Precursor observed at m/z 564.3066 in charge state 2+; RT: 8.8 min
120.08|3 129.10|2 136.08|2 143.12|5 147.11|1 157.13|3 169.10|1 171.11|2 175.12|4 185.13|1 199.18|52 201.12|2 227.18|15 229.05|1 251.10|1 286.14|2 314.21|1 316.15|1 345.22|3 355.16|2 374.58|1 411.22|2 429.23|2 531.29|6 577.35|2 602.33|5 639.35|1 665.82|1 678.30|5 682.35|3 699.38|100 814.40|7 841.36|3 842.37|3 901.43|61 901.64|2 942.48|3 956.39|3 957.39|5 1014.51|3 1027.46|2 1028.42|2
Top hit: LISDPAGELGR, 0.99
Modified residues: none | Chemical formula: C48H82N14O17 | Calculated monoisotopic mass: 1126.5982 Da | Precursor mass error: +0.4 ppm | Backbone bonds with an ion: 8 of 10 | Stretches of unproven order: G7-E8, L9-G10
Fragment assignments:
  143.12 internal LG-CO
  169.10 internal PA
  171.11 internal LG
  175.12 y(1)
  199.18 a(2)
  201.12 internal IS
  227.18 b(2)
  314.21 b(3)
  316.15 internal ISD
  345.22 y(3)
  355.16 internal PAGE
  411.22 b(4)-H2O
  429.23 b(4)
  531.29 y(5)
  602.33 y(6)
  682.35 y(7)-NH3
  699.38 y(7)
  814.40 y(8)
  901.43 y(9)
  1014.51 y(10)

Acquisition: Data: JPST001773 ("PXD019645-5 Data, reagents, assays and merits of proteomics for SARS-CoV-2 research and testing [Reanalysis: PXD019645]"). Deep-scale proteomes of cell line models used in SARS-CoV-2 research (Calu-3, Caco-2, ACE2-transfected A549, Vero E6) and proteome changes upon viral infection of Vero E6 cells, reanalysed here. Proteolysis was carried out with trypsin. The mass spectrometer was Orbitrap Fusion Lumos.